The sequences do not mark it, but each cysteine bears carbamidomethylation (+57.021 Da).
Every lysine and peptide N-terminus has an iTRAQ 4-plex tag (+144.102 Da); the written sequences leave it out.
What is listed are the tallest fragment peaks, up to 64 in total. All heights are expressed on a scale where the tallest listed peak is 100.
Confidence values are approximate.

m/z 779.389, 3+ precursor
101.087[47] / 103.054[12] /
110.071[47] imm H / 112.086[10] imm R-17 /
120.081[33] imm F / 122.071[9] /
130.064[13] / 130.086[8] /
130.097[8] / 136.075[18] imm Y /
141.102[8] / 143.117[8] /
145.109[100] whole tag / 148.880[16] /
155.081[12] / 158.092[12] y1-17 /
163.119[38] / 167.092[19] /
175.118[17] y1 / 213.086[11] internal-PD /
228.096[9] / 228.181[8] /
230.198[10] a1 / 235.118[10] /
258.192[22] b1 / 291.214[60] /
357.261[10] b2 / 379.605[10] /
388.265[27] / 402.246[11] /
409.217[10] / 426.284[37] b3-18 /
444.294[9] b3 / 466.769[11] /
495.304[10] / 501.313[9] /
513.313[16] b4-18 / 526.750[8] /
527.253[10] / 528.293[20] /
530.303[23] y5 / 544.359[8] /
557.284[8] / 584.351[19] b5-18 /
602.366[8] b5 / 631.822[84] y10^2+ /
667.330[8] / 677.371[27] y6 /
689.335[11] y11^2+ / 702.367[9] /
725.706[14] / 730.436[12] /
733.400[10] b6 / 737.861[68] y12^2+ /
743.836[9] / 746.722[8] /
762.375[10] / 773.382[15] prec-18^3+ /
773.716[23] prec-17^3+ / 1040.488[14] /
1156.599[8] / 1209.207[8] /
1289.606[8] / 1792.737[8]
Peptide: IVSSAMEPDREYHFGQAVR
Certainty: firm, 99%
Modifications: only the fixed ones
Formula: C99[13C]3H158N29[15N]O31S
Matched intensity: 54%
Bond coverage: 11 of 18
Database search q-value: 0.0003
Taxon: Homo sapiens
Stretches of unproven order: S4-A5, R10-H13, G15-V18

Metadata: The sample is from Homo sapiens. Conditions of this sample: material: brain vessel tissue; groups in itraq mix: control and three intracranial aneurysm subgroups (pooled). The peptides result from digestion with trypsin. Instrument: LTQ Orbitrap; fragmentation: HCD.